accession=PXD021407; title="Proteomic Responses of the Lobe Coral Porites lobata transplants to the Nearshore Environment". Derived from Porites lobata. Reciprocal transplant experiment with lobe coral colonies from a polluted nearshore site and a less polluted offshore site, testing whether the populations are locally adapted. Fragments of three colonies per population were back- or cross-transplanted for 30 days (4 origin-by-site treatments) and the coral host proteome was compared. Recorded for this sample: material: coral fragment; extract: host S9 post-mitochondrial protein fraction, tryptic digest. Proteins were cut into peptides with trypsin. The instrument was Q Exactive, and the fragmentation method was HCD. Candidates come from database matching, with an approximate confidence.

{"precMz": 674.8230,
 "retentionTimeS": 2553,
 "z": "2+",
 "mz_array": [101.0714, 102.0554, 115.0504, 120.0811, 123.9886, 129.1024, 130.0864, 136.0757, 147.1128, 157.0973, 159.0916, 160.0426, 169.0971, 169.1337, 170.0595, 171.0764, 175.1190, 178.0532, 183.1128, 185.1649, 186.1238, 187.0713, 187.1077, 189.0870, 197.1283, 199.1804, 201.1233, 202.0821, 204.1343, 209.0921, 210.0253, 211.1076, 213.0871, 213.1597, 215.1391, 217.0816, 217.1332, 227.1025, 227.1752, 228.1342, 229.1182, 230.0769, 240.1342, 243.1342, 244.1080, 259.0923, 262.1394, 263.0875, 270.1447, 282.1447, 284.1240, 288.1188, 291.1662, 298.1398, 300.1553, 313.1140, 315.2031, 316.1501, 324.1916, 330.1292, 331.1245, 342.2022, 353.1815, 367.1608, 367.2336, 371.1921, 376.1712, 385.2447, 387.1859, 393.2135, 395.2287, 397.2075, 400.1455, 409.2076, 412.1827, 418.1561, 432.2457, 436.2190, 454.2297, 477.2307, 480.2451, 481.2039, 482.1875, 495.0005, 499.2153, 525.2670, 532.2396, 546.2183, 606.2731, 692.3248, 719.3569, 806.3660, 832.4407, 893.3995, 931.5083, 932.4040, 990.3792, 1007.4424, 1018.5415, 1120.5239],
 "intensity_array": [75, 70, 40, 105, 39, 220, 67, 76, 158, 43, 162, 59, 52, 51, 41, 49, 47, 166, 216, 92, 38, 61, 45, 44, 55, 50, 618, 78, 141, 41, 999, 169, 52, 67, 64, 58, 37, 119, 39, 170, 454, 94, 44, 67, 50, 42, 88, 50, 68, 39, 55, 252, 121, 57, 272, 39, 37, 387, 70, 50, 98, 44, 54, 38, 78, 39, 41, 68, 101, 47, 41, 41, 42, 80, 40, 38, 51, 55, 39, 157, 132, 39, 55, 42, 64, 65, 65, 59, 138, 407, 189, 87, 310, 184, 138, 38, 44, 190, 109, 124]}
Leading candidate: EVLNSNPDAFDK - 99%
PTMs: none | Elemental formula: C58H89N15O22 | Source protein: Superoxide dismutase copper/zinc binding domain-containing protein (PLOB_00048854, A0ABN8Q0B9) | Taxon: Porites lobata
What each peak is:
147.1128 → y(1)
262.1394 → y(2)
409.2076 → y(3)
480.2451 → y(4)
692.3248 → y(6)
806.3660 → y(7)
893.3995 → y(8)
1007.4424 → y(9)
1120.5239 → y(10)
229.1182 → b(2)
342.2022 → b(3)
129.1024 → y(1)-H2O
130.0864 → y(1)-NH3
211.1076 → b(2)-H2O
324.1916 → b(3)-H2O
525.2670 → b(5)-H2O
102.0554 → a(1)
201.1233 → a(2)
284.1240 → int(PDA)
546.2183 → int(PDAFD)
120.0811 → F immonium